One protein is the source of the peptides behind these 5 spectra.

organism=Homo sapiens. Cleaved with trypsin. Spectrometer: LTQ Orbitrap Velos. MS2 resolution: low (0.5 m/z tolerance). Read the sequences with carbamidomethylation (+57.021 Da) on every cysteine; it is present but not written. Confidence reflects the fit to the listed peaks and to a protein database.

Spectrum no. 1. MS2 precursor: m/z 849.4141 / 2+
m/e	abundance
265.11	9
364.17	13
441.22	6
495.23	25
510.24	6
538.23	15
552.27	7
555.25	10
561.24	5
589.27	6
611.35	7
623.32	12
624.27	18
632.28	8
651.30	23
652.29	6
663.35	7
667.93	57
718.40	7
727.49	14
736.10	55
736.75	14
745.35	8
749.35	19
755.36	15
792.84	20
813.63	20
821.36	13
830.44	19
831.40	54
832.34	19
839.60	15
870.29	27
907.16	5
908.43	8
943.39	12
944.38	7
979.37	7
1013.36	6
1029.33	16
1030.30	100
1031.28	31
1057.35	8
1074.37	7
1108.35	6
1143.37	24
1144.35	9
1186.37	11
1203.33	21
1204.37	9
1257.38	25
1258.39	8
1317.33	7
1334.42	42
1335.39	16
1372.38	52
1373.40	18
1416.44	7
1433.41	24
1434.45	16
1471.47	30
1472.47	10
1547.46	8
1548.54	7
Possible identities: {"ILVDNLCDMEMVNK(+4.03)": 0.99}
Assignments: 265.11 y(2) | 364.17 y(3) | 441.22 b(4) | 495.23 y(4) | 538.23 b(5)-NH3 | 555.25 b(5) | 624.27 y(5) | 651.30 b(6)-NH3 | 652.29 b(6)-NH3 iso1 | 736.10 y(12)^2+ | 755.36 y(6) | 792.84 y(13)^2+ | 870.29 y(7) | 943.39 b(8) | 944.38 b(8) iso1 | 1013.36 y(8)-NH3 | 1030.30 y(8) | 1031.28 y(8) iso1 | 1057.35 b(9)-NH3 | 1074.37 b(9) | 1143.37 y(9) | 1144.35 y(9) iso1 | 1186.37 b(10)-NH3 | 1203.33 b(10) | 1204.37 b(10) iso1 | 1257.38 y(10) | 1258.39 y(10) iso1 | 1317.33 b(11)-NH3 | 1334.42 b(11) | 1335.39 b(11) iso1 | 1372.38 y(11) | 1373.40 y(11) iso1 | 1416.44 b(12)-NH3 | 1433.41 b(12) | 1434.45 b(12) iso1 | 1471.47 y(12) | 1472.47 y(12) iso1 | 1547.46 b(13) | 1548.54 b(13) iso1

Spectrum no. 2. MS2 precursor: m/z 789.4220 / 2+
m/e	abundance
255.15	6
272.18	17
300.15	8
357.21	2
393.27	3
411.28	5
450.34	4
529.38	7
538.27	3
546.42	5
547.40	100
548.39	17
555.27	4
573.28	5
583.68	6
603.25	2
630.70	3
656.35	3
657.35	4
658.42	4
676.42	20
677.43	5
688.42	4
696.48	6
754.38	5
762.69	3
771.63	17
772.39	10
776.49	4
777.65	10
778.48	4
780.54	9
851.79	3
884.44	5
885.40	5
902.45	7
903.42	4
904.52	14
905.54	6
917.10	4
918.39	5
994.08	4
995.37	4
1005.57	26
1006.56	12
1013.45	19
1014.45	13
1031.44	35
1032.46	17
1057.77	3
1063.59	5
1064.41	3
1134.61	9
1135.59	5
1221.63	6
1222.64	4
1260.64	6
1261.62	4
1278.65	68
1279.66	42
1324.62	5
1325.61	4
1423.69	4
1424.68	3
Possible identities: {"WIGSETDLEPPVVK(+8.01)": 0.99}
Assignments: 272.18 a(2) | 300.15 b(2) | 357.21 b(3) | 450.34 y(4) | 529.38 y(5)-H2O | 547.40 y(5) | 548.39 y(5) iso1 | 555.27 b(5)-H2O | 573.28 b(5) | 656.35 b(6)-H2O | 658.42 y(6)-H2O | 676.42 y(6) | 677.43 y(6) iso1 | 696.48 y(13)^2+ | 780.54 p-H2O^2+ | 884.44 b(8)-H2O | 902.45 b(8) | 903.42 b(8) iso1 | 904.52 y(8) | 905.54 y(8) iso1 | 1005.57 y(9) | 1006.56 y(9) iso1 | 1013.45 b(9)-H2O | 1014.45 b(9)-H2O iso1 | 1031.44 b(9) | 1032.46 b(9) iso1 | 1134.61 y(10) | 1135.59 y(10) iso1 | 1221.63 y(11) | 1222.64 y(11) iso1 | 1260.64 y(12)-H2O | 1278.65 y(12) | 1279.66 y(12) iso1 | 1324.62 b(12) | 1325.61 b(12) iso1 | 1423.69 b(13) | 1424.68 b(13) iso1

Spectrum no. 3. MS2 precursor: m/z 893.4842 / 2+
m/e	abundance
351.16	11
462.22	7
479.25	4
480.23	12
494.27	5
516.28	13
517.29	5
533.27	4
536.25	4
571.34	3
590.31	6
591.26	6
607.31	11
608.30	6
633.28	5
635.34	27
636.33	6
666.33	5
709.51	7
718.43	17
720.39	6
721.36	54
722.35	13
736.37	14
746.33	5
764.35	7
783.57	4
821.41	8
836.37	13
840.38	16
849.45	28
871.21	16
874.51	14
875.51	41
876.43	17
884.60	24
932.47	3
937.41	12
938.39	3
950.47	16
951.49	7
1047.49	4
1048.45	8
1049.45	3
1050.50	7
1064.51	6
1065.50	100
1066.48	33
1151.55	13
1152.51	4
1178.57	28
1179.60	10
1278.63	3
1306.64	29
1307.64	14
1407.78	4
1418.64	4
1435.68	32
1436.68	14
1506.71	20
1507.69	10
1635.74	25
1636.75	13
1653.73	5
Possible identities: {"R(+6.02)STQGVTLTDLQEAEK(+4.03)": 0.99}
Assignments: 351.16 y(3) or b(3) | 479.25 b(4) | 480.23 y(4) | 533.27 b(10)^2+ | 536.25 b(5) | 590.31 y(5)-H2O | 591.26 y(5)-NH3 | 607.31 a(6) | 608.30 y(5) | 635.34 b(6) | 636.33 b(6) iso1 | 721.36 y(6) | 722.35 y(6) iso1 | 736.37 b(7) | 821.41 a(8) | 836.37 y(7) | 849.45 b(8) | 884.60 p-H2O^2+ | 932.47 b(9)-H2O | 937.41 y(8) | 938.39 y(8) iso1 | 950.47 b(9) | 951.49 b(9) iso1 | 1047.49 b(10)-H2O | 1048.45 b(10)-NH3 | 1049.45 b(10)-NH3 iso1 | 1050.50 y(9) | 1065.50 b(10) | 1066.48 b(10) iso1 | 1151.55 y(10) | 1152.51 y(10) iso1 | 1178.57 b(11) | 1179.60 b(11) iso1 | 1278.63 a(12) | 1306.64 b(12) | 1307.64 y(12) | 1407.78 a(13) | 1435.68 y(13) | 1436.68 y(13) iso1 | 1506.71 b(14) | 1507.69 b(14) iso1 | 1635.74 b(15) | 1636.75 b(15) iso1

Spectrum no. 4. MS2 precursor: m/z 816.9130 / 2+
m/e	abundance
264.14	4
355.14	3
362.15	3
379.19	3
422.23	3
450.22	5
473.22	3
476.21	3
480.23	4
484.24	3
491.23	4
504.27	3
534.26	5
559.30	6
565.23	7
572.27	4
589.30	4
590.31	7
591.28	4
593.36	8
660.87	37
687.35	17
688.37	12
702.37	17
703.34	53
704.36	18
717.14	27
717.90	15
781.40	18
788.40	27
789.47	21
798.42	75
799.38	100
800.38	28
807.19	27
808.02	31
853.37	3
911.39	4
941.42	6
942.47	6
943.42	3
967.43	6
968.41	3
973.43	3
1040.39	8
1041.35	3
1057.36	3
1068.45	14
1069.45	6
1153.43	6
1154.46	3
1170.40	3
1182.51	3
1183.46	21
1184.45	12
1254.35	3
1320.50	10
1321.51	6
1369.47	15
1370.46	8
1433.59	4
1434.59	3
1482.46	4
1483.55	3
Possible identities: {"AQLHDTNMELTDLK(+4.03)": 0.99}
Assignments: 264.14 y(2) | 362.15 y(3)-NH3 | 379.19 y(3) | 422.23 a(4) | 450.22 b(4) | 480.23 y(4) | 484.24 y(8)^2+ | 565.23 b(5) | 593.36 y(5) | 660.87 y(11)^2+ | 717.14 y(12)^2+ | 781.40 y(13)^2+ | 808.02 p-H2O^2+ | 853.37 y(7) | 911.39 b(8) | 967.43 y(8) | 968.41 y(8) iso1 | 1040.39 b(9) | 1041.35 b(9) iso1 | 1068.45 y(9) | 1069.45 y(9) iso1 | 1153.43 b(10) | 1154.46 b(10) iso1 | 1183.46 y(10) | 1184.45 y(10) iso1 | 1254.35 b(11) | 1320.50 y(11) | 1321.51 y(11) iso1 | 1369.47 b(12) | 1370.46 b(12) iso1 | 1433.59 y(12) | 1434.59 y(12) iso1 | 1482.46 b(13) | 1483.55 b(13) iso1

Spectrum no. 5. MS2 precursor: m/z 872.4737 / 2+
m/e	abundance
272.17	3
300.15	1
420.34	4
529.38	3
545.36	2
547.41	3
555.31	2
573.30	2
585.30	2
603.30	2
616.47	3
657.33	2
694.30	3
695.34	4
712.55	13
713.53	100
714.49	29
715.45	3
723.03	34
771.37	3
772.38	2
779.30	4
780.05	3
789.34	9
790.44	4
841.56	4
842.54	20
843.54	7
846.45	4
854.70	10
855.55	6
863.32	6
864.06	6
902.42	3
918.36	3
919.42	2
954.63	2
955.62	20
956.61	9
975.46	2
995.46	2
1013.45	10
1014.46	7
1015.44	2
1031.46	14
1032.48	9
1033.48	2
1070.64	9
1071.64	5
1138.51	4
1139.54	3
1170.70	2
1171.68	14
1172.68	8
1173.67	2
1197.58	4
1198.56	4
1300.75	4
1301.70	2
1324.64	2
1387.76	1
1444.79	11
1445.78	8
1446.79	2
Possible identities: {"WIGSETDLEPPVVK(+8.01)R(+10.01)": 0.99}
Assignments: 272.17 a(2) | 300.15 b(2) | 420.34 y(3) | 545.36 a(5) | 555.31 b(5)-H2O | 573.30 b(5) | 616.47 y(5) | 694.30 y(12)^2+ | 713.53 y(6) | 714.49 y(6) iso1 | 723.03 y(13)^2+ | 771.37 b(7)-H2O | 789.34 b(7) | 790.44 b(7) iso1 | 842.54 y(7) | 843.54 y(7) iso1 | 902.42 b(8) | 955.62 y(8) | 956.61 y(8) iso1 | 1013.45 b(9)-H2O | 1031.46 b(9) | 1032.48 b(9) iso1 | 1070.64 y(9) | 1071.64 y(9) iso1 | 1171.68 y(10) | 1172.68 y(10) iso1 | 1197.58 a(11) | 1300.75 y(11) | 1301.70 y(11) iso1 | 1324.64 b(12) | 1387.76 y(12) | 1444.79 y(13) | 1445.78 y(13) iso1

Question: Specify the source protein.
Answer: Protein phosphatase 1 regulatory subunit 12A (PPP1R12A, O14974).

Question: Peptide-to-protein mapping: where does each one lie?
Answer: WIGSETDLEPPVVK (17-30), WIGSETDLEPPVVKR (17-31), ILVDNLCDMEMVNK (250-263), RSTQGVTLTDLQEAEK (694-709), AQLHDTNMELTDLK (948-961).

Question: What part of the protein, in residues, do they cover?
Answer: In residues: 59 of 1030, or 6%.